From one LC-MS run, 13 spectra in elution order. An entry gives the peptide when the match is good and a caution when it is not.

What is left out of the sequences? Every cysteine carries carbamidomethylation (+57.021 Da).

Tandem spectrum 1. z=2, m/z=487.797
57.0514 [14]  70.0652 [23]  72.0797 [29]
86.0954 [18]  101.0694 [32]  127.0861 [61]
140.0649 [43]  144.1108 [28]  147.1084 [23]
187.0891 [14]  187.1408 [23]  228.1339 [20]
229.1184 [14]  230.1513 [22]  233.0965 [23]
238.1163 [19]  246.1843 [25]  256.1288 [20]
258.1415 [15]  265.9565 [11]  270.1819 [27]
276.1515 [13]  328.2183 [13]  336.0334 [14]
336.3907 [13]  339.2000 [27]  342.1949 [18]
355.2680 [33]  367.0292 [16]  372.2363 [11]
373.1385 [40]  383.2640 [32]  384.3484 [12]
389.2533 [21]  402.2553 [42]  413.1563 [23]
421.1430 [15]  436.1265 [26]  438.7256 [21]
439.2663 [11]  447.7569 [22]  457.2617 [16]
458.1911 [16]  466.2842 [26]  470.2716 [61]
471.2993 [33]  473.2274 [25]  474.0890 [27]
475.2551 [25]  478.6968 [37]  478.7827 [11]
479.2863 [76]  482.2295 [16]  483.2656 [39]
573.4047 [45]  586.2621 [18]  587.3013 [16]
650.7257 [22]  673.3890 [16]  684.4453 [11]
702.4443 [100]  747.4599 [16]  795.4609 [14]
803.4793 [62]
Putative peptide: no peptide assigned

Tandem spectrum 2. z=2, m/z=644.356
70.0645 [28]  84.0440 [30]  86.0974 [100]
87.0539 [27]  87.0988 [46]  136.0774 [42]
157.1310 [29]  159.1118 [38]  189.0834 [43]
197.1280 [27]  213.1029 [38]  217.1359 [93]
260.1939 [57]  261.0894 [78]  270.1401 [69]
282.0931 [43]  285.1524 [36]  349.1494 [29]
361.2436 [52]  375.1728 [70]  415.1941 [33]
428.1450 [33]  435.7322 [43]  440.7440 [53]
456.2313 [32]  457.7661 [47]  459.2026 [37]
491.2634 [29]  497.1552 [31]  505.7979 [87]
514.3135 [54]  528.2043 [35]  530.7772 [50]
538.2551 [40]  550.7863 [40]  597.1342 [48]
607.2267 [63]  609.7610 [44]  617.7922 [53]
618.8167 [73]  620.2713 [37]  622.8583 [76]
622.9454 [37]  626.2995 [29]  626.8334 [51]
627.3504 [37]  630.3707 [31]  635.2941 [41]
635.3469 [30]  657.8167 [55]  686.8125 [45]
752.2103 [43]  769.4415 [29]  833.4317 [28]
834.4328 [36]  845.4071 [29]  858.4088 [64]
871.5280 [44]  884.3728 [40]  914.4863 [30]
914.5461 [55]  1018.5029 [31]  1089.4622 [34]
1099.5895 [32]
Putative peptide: no confident match

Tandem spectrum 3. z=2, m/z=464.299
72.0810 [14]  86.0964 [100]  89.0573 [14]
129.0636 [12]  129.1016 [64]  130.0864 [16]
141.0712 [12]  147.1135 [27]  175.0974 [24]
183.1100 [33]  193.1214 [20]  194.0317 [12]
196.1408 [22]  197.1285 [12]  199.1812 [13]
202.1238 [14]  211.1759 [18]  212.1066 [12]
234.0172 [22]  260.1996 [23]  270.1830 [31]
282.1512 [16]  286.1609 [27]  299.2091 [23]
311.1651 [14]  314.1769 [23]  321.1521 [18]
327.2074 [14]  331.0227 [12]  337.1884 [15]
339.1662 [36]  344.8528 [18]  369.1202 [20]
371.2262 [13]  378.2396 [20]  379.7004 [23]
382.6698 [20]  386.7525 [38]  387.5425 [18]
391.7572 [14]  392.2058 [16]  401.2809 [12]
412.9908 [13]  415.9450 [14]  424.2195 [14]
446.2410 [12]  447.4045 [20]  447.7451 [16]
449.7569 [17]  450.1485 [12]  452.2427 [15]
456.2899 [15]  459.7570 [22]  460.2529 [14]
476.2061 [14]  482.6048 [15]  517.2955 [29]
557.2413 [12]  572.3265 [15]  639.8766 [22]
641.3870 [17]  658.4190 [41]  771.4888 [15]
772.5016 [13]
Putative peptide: (carb)-IILVEGLK [tentative]
Annotated peaks:
y1 +K 147.1135
y2 +L 260.1996
y6 658.4190
b2 +(carb)-II 270.1830
y1-NH3 130.0864
y3-H2O 299.2091
y6-NH3 641.3870
a1 129.1016
imm. V 72.0810
imm. L/I 86.0964

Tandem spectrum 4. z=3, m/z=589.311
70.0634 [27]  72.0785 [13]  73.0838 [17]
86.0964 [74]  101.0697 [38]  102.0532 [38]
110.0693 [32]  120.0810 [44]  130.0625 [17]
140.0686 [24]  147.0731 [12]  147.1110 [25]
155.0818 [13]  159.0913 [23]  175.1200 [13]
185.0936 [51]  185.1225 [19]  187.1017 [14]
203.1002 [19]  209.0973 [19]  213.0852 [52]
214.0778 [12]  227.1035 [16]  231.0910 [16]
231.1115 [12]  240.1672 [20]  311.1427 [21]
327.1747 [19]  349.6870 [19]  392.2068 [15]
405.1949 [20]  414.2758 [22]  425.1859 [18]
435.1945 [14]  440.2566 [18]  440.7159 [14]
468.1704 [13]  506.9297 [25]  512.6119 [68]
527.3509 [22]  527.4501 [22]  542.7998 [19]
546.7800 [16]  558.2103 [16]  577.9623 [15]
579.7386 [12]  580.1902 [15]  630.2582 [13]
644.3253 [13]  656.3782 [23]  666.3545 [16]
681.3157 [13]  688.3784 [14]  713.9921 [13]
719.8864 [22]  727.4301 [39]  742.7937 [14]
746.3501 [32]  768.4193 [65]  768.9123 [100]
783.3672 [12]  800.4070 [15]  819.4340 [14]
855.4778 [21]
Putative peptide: no confident match

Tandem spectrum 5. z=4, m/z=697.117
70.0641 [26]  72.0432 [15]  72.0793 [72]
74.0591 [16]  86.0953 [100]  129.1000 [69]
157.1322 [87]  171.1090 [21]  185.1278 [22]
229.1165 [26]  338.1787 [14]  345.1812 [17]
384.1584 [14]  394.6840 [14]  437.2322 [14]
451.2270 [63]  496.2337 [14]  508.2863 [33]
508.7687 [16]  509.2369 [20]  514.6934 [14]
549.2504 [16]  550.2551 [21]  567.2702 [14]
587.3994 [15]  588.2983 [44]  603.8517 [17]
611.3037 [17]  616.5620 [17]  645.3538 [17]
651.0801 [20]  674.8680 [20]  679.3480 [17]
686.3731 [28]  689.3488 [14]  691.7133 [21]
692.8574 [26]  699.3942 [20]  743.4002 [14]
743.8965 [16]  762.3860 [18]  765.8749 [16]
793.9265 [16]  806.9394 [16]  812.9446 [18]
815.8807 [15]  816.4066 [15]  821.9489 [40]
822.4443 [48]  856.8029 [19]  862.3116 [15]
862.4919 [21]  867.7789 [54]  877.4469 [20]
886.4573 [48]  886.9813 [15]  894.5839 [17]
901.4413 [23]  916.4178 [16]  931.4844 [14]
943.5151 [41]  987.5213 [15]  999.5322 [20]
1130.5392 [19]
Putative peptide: ALN(deam)DHHVLLEGTLLKPNMVTPGSEAK [fair]
Annotated peaks:
y1++ +K 74.0591
y6 588.2983
y7 +T 689.3488
y7++ 345.1812
y11 1130.5392
y13++ +LK 686.3731
y16++ +GTL 821.9489
y17++ +E 886.4573
y24+++ 867.7789
b2 +AL 185.1278
b7++ 394.6840
b8 +L 901.4413
b8++ 451.2270
b18++ 999.5322
y1-H2O 129.1000
y16-H2O++ 812.9446
y17-H2O++ 877.4469
a2 157.1322
p-NH3++++ 692.8574
int LN(deam) 229.1165
imm. P 70.0641
imm. V 72.0793
imm. L/I 86.0953
y16++ isotope 822.4443

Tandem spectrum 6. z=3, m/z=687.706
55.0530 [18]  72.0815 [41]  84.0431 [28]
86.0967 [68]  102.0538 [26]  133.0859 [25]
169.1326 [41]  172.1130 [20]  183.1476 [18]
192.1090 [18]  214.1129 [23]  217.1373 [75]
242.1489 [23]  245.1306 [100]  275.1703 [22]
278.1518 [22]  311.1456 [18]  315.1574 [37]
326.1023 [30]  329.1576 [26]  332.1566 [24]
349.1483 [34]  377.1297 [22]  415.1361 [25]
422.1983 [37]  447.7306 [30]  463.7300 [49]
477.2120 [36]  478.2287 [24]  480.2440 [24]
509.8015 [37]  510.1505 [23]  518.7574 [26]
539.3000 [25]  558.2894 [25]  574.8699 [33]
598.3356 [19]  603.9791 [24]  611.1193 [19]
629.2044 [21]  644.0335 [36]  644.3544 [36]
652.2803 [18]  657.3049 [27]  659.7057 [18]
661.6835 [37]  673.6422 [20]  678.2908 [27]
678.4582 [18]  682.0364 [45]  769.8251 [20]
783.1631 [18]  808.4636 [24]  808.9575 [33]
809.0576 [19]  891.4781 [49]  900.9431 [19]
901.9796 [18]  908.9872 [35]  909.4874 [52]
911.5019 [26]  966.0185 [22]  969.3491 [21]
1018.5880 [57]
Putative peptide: MISNPVNSTVPIASEVFKK [tentative]
Annotated peaks:
y7 808.4636
y9 +PI 1018.5880
y9++ 509.8015
y17++ 908.9872
b2 +MI 245.1306
a2 217.1373
p-NH3+++ 682.0364
imm. V 72.0815
imm. E-H2O 84.0431
imm. L/I 86.0967
imm. E 102.0538
y17++ isotope 909.4874

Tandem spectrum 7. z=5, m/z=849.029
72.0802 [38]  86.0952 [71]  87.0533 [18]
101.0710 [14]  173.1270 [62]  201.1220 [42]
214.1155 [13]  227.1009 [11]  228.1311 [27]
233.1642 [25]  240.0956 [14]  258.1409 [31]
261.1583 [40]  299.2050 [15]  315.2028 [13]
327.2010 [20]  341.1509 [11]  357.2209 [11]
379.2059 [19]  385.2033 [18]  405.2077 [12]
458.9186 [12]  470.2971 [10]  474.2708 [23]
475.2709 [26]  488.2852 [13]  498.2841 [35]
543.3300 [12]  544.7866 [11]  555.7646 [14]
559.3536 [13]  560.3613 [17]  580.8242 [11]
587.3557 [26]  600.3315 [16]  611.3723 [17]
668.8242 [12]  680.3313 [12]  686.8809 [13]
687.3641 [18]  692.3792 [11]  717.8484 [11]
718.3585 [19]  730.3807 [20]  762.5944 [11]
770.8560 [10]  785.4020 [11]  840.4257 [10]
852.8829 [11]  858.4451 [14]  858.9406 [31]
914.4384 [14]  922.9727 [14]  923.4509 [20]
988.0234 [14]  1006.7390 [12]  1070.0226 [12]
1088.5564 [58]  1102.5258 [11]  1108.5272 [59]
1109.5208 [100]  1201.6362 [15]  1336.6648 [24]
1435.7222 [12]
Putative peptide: SIGFVSDNVGLDADHCK(carb)VLVNIEQQSPDIAQGVHGHLTK [speculative]
Annotated peaks:
y6 692.3792
y11++ 580.8242
y13++ +PD 686.8809
y14++ +S 730.3807
y16++ +QQ 858.4451
y17++ +E 922.9727
b2 +SI 201.1220
b3 +G 258.1409
b4 +F 405.2077
y15-H2O++ 785.4020
y17-NH3++ 914.4384
a2 173.1270
int LVN 327.2010
int VGLD 385.2033
imm. V 72.0802
imm. L/I 86.0952
imm. N 87.0533
imm. Q 101.0710

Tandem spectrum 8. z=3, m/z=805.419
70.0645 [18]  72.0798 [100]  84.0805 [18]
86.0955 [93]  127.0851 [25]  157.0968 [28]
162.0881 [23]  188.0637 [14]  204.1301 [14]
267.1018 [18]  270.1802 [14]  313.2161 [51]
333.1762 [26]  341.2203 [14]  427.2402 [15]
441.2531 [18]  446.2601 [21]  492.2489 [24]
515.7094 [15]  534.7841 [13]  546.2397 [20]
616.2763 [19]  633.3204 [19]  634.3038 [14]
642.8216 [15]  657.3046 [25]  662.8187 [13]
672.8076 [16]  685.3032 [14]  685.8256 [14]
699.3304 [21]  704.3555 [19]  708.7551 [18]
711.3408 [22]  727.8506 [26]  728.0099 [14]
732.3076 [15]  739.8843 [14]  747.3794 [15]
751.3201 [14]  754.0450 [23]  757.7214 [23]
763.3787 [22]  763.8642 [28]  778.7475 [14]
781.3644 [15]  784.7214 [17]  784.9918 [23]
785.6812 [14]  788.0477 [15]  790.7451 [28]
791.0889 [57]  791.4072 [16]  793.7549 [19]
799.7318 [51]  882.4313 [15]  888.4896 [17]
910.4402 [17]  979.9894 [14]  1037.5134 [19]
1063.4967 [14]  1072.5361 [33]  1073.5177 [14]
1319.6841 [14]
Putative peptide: VGLADKM(ox)SHIS(fo)TGGGASLELLEGK [speculative]; else VGLADKM(ox)SHIST(fo)GGGASLELLEGK [speculative]; else VGLADKM(ox)S(fo)HISTGGGASLELLEGK [speculative]
The doubt is over which residue is modified.
Annotated peaks for the leading candidate:
y3 +EGK 333.1762
y4 +L 446.2601
y8 888.4896
y19++ 979.9894
y20++ +D 1037.5134
b2 +VG 157.0968
b3 +L 270.1802
b4 +A 341.2203
b10++ 534.7841
b12++ +S(fo)T 642.8216
b16++ 763.8642
b12-NH3++ 634.3038
b13-NH3++ 662.8187
p-NH3+++ 799.7318
imm. V 72.0798
imm. K-NH3 84.0805
imm. L/I 86.0955

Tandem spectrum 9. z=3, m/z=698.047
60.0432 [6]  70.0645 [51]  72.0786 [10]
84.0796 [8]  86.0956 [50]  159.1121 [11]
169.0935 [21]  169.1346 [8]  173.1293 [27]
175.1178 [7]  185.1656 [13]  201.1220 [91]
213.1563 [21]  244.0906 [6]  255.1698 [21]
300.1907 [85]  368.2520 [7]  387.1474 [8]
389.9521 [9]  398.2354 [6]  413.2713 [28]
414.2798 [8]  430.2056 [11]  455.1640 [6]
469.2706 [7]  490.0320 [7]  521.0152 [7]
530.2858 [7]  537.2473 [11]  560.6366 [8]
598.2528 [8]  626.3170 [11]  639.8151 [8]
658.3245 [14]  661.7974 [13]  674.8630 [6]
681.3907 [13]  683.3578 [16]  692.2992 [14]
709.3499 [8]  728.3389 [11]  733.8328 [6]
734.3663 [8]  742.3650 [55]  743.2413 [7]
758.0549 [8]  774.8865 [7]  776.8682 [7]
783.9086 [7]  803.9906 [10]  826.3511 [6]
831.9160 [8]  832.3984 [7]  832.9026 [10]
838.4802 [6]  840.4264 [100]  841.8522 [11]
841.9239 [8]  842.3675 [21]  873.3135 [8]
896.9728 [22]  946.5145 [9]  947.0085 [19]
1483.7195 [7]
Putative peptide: SLVLPVPAFNVINGGSHAGN(deam)K [tentative]; else SLVLPVPAFNVIN(deam)GGSHAGNK [speculative]
The doubt is over which residue is modified.
Annotated peaks for the leading candidate:
y8 728.3389
y9 +N 842.3675
y13++ 658.3245
y15 +PA 1483.7195
y15++ 742.3650
y17++ +PV 840.4264
y18++ +L 896.9728
y19++ +V 946.5145
b2 +SL 201.1220
b3 +V 300.1907
b4 +L 413.2713
y17-NH3++ 831.9160
a1 60.0432
a2 173.1293
int AGN(deam) 244.0906
int PAFN 430.2056
imm. P 70.0645
imm. V 72.0786
imm. K-NH3 84.0796
imm. L/I 86.0956
y19++ isotope 947.0085

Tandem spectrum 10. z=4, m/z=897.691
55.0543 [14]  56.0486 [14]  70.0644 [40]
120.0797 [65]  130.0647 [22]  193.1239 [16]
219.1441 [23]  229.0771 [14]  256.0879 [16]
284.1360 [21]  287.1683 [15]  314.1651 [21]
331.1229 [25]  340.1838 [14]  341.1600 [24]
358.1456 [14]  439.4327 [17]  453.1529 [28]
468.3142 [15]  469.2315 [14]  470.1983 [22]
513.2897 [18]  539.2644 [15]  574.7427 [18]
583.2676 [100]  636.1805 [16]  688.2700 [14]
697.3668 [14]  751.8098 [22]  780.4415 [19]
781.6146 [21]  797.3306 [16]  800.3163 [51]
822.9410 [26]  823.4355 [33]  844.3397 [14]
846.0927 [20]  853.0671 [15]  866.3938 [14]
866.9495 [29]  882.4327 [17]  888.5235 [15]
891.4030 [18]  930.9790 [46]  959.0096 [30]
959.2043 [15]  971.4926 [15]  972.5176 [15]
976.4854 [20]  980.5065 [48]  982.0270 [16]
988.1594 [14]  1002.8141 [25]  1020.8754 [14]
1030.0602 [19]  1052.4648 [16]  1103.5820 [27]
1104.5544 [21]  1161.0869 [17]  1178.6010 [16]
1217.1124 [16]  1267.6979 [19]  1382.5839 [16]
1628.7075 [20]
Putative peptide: NPEEIPWGESGADFVVESTGVFTDKDKAAAHLK(carb) [speculative]
Annotated peaks:
y15++ 822.9410
y17++ +ES 930.9790
y18++ +V 980.5065
y19++ +V 1030.0602
y20++ +F 1103.5820
y21++ +D 1161.0869
y24+++ +SGA 846.0927
b5 583.2676
b7 +PW 866.3938
b9 +GE 1052.4648
b13 1382.5839
b15 +FV 1628.7075
b28+++ 1002.8141
y18-H2O++ 971.4926
b4-NH3 453.1529
int GESG 331.1229
int EIP 340.1838
int PWG 341.1600
int PEEI 469.2315
imm. P 70.0644
imm. F 120.0797
y15++ isotope 823.4355

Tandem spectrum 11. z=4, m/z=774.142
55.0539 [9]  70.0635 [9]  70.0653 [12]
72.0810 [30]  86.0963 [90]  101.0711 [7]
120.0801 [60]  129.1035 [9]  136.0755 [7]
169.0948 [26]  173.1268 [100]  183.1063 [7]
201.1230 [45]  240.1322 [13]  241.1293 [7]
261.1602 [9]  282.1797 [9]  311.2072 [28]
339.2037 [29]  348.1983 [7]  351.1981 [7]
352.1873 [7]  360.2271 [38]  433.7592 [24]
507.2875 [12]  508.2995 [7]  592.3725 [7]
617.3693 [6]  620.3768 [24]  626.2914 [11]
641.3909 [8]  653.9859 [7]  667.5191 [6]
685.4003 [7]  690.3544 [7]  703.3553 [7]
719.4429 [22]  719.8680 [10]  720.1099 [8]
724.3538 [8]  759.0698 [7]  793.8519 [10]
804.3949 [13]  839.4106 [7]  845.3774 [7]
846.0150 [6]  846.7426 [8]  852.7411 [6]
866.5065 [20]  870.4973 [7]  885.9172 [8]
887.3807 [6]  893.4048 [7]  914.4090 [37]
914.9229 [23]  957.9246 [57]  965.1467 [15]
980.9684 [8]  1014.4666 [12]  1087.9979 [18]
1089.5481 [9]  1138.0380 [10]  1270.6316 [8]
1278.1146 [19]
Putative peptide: TVPAAVPAIVFLSGGQSEEEATLNLNAMNK and a sodium ion in place of a proton (+21.982 Da), position not fixed by the fragments [tentative]
Annotated peaks:
y2 +NK 261.1602
y6 690.3544
y7 +N 804.3949
y16++ 885.9172
y17++ +G 914.4090
y18++ +S 957.9246
y19++ +L 1014.4666
y20++ +F 1087.9979
y24++ 1278.1146
b2 +TV 201.1230
y1-H2O 129.1035
b4-H2O 351.1981
a2 173.1268
int PA 169.0948
int PAA 240.1322
int PAI 282.1797
int VPAA 339.2037
int IVF 360.2271
int PAAVPA 507.2875
imm. P 70.0653
imm. V 72.0810
imm. L/I 86.0963
imm. Q 101.0711
imm. F 120.0801

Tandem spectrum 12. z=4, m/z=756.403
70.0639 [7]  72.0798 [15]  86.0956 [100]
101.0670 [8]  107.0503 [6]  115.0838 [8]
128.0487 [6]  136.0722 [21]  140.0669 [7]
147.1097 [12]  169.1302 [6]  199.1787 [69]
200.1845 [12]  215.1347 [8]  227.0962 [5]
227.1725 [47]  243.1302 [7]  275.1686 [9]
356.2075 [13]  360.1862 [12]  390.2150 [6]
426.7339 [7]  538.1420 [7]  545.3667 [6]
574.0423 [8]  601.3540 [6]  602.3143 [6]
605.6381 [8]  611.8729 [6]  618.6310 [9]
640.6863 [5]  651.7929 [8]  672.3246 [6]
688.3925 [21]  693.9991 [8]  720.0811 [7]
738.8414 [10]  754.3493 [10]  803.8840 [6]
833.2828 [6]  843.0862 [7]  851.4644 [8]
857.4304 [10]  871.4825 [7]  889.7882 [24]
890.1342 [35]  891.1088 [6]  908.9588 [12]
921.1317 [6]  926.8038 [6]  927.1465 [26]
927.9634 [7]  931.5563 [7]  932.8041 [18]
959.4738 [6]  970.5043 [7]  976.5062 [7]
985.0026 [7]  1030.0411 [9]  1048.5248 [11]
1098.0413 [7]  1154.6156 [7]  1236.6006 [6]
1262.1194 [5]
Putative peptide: LLEPVYLVEIQAPEQALGGIYSVLNQK with a potassium ion in place of a proton (+37.956 Da); the site is not settled [tentative]
Annotated peaks:
y1 +K 147.1097
y2 +Q 275.1686
y5 +VLN 601.3540
y6 +S 688.3925
y7 +Y 851.4644
y19++ 1048.5248
y20++ +V 1098.0413
y21++ +L 1154.6156
b2 +LL 227.1725
a2 199.1787
int PVY 360.1862
imm. P 70.0639
imm. V 72.0798
imm. L/I 86.0956
imm. Y 136.0722
a2 isotope 200.1845

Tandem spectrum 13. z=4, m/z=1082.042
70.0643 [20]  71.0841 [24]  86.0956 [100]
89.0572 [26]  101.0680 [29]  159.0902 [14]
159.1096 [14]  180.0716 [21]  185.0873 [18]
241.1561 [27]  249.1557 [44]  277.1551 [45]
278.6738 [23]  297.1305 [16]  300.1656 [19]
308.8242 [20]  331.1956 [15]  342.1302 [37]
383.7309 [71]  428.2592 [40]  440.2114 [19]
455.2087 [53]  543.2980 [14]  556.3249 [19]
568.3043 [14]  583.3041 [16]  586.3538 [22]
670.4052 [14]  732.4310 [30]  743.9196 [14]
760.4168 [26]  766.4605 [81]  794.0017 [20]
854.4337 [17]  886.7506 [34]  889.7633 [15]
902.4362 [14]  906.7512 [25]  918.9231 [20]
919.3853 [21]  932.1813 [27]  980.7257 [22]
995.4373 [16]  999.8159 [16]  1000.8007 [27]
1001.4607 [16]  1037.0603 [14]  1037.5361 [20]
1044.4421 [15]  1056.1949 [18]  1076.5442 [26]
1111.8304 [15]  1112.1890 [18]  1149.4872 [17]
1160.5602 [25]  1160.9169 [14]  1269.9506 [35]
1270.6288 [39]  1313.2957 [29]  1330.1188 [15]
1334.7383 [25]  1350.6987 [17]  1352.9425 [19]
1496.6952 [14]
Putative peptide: LYIQTLDPADEDKFDFDILDTTTIWPEDLIPLQPVGR with a sodium ion in place of a proton (+21.982 Da); the site is not settled [tentative]
Annotated peaks:
y4 428.2592
y5 +Q 556.3249
y7 +PL 766.4605
y7++ 383.7309
y13++ 760.4168
y33+++ 1269.9506
b2 +LY 277.1551
b6 732.4310
b9 +D(na)PA 1037.5361
b25++ 1496.6952
a2 249.1557
int PED 342.1302
imm. P 70.0643
imm. L/I 86.0956
imm. W 159.0902

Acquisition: This sample is of Morus alba origin. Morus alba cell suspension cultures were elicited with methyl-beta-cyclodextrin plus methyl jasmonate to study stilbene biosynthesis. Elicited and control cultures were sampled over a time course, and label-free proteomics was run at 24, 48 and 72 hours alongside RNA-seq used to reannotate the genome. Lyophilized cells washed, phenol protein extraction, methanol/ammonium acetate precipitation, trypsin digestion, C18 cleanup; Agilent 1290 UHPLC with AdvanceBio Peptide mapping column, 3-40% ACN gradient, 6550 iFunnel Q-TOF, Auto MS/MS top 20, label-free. Sample conditions: material: suspension culture cells; extract: total protein, phenol extraction, tryptic digest. Proteins were proteolysed with trypsin. MS/MS on 6550 iFunnel Q-TOF LC/MS, fragmentation by CID.